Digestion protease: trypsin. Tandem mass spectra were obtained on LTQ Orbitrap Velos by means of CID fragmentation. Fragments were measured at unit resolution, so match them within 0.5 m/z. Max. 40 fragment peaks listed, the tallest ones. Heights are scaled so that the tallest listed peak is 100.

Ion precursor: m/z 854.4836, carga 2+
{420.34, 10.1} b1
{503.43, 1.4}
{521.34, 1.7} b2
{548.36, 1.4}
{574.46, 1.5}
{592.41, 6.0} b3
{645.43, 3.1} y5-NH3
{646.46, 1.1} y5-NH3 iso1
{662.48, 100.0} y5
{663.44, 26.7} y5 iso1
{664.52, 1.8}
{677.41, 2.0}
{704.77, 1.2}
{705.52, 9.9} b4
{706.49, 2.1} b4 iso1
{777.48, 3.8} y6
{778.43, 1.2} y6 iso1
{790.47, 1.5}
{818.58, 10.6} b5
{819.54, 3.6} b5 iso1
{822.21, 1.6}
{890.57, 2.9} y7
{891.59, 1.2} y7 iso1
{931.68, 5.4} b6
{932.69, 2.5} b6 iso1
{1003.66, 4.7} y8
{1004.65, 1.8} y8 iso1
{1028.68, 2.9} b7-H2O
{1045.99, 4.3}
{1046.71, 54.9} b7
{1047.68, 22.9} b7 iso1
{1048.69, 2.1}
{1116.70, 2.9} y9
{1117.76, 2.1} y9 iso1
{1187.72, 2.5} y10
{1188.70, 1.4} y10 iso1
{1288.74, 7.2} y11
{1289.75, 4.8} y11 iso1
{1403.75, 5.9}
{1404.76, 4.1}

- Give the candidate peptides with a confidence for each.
    [+304.2054]-DTALLLDPNIYR (prob. 99%)

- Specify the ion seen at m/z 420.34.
  The ion b1 accounts for m/z 420.34: the first residue (D), charge 1+.

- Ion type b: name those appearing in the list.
  b1, b2, b3, b4, b5, b6 and b7.